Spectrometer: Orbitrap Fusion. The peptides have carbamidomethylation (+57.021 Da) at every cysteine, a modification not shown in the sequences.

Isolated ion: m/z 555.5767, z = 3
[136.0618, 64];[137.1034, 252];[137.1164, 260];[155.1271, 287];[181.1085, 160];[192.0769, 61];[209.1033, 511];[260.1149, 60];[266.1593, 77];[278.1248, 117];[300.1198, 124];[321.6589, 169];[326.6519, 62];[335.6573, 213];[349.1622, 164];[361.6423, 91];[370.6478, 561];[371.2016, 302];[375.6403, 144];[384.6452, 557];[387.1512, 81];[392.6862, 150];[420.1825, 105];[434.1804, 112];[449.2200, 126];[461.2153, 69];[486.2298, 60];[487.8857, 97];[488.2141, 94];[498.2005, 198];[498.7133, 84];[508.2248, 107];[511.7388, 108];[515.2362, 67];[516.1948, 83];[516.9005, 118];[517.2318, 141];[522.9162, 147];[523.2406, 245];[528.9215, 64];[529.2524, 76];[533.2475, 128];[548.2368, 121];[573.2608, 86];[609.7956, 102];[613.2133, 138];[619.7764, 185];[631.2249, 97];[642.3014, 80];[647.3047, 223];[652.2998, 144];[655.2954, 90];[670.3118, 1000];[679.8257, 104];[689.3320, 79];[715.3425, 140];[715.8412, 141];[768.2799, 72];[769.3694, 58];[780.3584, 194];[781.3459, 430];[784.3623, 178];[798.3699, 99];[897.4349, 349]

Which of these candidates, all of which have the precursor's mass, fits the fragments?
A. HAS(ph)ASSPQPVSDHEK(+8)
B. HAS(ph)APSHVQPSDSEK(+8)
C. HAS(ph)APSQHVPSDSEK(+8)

B, peptide HAS(ph)APSHVQPSDSEK(+8). The b and y ions that match come to 3 for A, 16 for B and 11 for C.

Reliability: very high
Fragment matches: 137.1164: y1-H2O, 155.1271: y1, 181.1085: a2, 209.1033: b2, 266.1593: y2-H2O, 278.1248: b3-H3PO4, 300.1198: int PSD, 326.6519: y6-H2O++, 335.6573: y6++, 349.1622: b4-H3PO4, 371.2016: y3, 375.6403: b7-H2O++, 384.6452: b7++, 387.1512: int PSDS, 434.1804: b8++, 449.2200: y8++, 486.2298: y4, 498.2005: b9++, 516.1948: int PSDSE, 522.9162: precursor-H3PO4+++, 533.2475: b6-H3PO4, 573.2608: y5, 609.7956: y11++, 613.2133: b6-H2O, 631.2249: b6, 642.3014: b13-H3PO4++, 652.2998: y6-H2O, 670.3118: y6, 679.8257: y13-H3PO4++, 715.3425: y14-H3PO4++, 715.8412: y14-H3PO4++ 13C, 768.2799: b7, 769.3694: b8-H3PO4, 780.3584: y7-H2O, 781.3459: y7-NH3, 798.3699: y7, 897.4349: y8